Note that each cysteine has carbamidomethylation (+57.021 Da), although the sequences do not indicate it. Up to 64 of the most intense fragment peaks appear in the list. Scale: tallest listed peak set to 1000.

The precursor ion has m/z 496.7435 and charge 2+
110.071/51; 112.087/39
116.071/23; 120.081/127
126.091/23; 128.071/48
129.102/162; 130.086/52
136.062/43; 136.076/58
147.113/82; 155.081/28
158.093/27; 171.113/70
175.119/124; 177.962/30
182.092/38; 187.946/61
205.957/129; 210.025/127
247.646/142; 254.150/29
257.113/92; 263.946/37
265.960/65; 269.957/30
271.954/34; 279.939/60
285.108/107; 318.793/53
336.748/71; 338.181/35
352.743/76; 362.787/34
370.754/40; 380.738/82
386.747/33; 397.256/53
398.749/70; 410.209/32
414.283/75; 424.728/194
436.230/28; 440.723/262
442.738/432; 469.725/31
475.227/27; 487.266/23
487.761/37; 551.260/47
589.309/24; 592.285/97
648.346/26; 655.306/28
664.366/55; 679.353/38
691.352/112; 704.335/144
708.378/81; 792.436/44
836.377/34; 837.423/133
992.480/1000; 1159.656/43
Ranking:
1. (+26.02)-EEVDRYR, probability 0.90
Precursor error: +0.1 ppm
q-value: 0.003
Precursor neutral mass: 991.472 Da
Interpreted peaks:
112.087	Imm-R-NH3
128.071	a1
136.076	Imm-Y
158.093	y1-NH3
175.119	y1
257.113	a2
285.108	b2
338.181	y2
410.209	y6-H2O++
592.285	y4-NH3
655.306	b5
691.352	y5-NH3
708.378	y5
837.423	y6
992.480	parent

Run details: The material is from Homo sapiens. Sample conditions: strain: HEK293T; material: cell lysate pulldown; extract: neutravidin affinity pulldown. Enzyme: trypsin. Run on Orbitrap Exploris 480. Where isotope peaks gave a fragment's charge, it was converted to its singly charged m/z.